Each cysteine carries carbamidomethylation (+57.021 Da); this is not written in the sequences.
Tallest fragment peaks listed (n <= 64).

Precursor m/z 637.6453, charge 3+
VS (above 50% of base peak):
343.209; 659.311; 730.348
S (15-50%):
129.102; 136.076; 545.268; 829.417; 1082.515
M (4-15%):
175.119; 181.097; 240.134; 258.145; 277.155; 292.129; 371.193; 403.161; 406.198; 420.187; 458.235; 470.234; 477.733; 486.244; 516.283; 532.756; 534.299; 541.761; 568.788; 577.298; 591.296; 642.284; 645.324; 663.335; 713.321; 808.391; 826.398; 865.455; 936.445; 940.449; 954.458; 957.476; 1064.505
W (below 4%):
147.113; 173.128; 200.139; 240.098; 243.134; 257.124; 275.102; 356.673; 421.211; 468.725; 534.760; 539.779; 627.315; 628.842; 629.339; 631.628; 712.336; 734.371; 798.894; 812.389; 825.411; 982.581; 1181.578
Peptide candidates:
- EKYLEYQQVANSDPAR | 0.99
Modified residues: none | Chemical formula: C83H127N23O29 | Calculated mass: 1909.9170 Da | Precursor mass error: -1.5 ppm
Labelled peaks: 730.348 (y7); 659.311 (y6); 343.209 (y3); 829.417 (y8); 545.268 (y5); 136.076 (imm. Y); 1082.515 (b8); 541.761 (b8++); 713.321 (y7-NH3); 292.129 (int(YQ)); 240.134 (b2-H2O); 957.476 (y9); 954.458 (b7); 645.324 (b5-H2O); 663.335 (b5); 808.391 (b6-H2O); 458.235 (y4); 516.283 (b4-H2O); 642.284 (y6-NH3); 826.398 (b6); 1064.505 (b8-H2O); 532.756 (b8-H2O++); 420.187 (int(YQQ)); 936.445 (b7-H2O); 591.296 (b9++); 175.119 (y1); 477.733 (b7++); 940.449 (y9-NH3); 277.155 (int(YL)); 258.145 (b2); 470.234 (y9-H2O++); 406.198 (int(YLE)); 421.211 (b3); 468.725 (b7-H2O++); 712.336 (y7-H2O); 1181.578 (b9); 257.124 (int(QQ)); 812.389 (y8-NH3); 243.134 (int(LE)); 534.760 (y10-NH3++); 356.673 (y7-H2O++)

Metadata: Experimental condition: run type: standard. How were the ions fragmented? By HCD. The sample consists of synthetic peptides.